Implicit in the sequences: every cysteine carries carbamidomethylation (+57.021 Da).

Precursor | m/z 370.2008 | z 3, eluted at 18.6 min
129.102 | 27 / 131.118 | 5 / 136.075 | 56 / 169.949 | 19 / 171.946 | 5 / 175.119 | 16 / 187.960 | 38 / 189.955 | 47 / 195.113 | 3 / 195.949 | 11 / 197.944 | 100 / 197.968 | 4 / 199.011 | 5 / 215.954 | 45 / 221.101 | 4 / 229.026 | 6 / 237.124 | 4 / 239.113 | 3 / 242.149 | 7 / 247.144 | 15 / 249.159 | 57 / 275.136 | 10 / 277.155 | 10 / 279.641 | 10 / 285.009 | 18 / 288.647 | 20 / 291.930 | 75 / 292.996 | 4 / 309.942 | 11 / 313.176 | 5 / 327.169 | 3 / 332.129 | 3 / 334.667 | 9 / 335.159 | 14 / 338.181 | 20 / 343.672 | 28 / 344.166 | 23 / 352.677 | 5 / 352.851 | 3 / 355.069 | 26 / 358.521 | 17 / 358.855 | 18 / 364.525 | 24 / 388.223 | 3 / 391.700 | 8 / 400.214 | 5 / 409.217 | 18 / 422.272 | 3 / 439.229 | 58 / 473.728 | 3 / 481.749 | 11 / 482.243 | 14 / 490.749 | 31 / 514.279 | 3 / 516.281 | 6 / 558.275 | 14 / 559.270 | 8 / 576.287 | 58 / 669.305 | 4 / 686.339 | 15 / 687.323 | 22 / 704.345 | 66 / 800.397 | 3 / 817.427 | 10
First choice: KYIQHTYR
Confidence in the match: secure
Modifications: none | Formula: C51H77N15O13 | Theoretical neutral mass: 1107.5825 Da | Mass error: -1.8 ppm | Matched intensity: 52% | Protein: Rho GDP-dissociation inhibitor 1 (ARHGDIA, P52565) | Precursor neutral mass: 1107.581 Da | Order not shown by the fragments: none
Explained peaks:
129.102 | 27 n/a / 131.118 | 5 n/a / 136.075 | 56 immonium Y / 169.949 | 19 n/a / 171.946 | 5 n/a / 175.119 | 16 y1 / 187.960 | 38 n/a / 189.955 | 47 n/a / 195.113 | 3 n/a / 195.949 | 11 n/a / 197.944 | 100 n/a / 197.968 | 4 n/a / 199.011 | 5 n/a / 215.954 | 45 n/a / 221.101 | 4 int HT-H2O / 229.026 | 6 n/a / 237.124 | 4 n/a / 239.113 | 3 int HT / 242.149 | 7 int IQ / 247.144 | 15 n/a / 249.159 | 57 int YI-CO / 275.136 | 10 b2-NH3 / 277.155 | 10 int YI / 279.641 | 10 y4-H2O++ / 285.009 | 18 n/a / 288.647 | 20 y4++ / 291.930 | 75 n/a / 292.996 | 4 n/a / 309.942 | 11 n/a / 313.176 | 5 n/a / 327.169 | 3 b5-NH3++ / 332.129 | 3 n/a / 334.667 | 9 n/a / 335.159 | 14 n/a / 338.181 | 20 y2 / 343.672 | 28 y5-H2O++ / 344.166 | 23 y5-NH3++ / 352.677 | 5 y5++ / 352.851 | 3 n/a / 355.069 | 26 n/a / 358.521 | 17 n/a / 358.855 | 18 n/a / 364.525 | 24 p-NH3+++ / 388.223 | 3 b3-NH3 / 391.700 | 8 n/a / 400.214 | 5 y6-H2O++ / 409.217 | 18 y6++ / 422.272 | 3 n/a / 439.229 | 58 y3 / 473.728 | 3 n/a / 481.749 | 11 y7-H2O++ / 482.243 | 14 n/a / 490.749 | 31 y7++ / 514.279 | 3 n/a / 516.281 | 6 b4-NH3 / 558.275 | 14 y4-H2O / 559.270 | 8 n/a / 576.287 | 58 y4 / 669.305 | 4 n/a / 686.339 | 15 y5-H2O / 687.323 | 22 y5-NH3 / 704.345 | 66 y5 / 800.397 | 3 y6-NH3 / 817.427 | 10 y6

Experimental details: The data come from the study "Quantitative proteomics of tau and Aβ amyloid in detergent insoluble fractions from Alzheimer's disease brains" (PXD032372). This sample is of Homo sapiens origin. Proteins were digested with Lys-N. Instrument: Orbitrap Eclipse; fragmentation: HCD.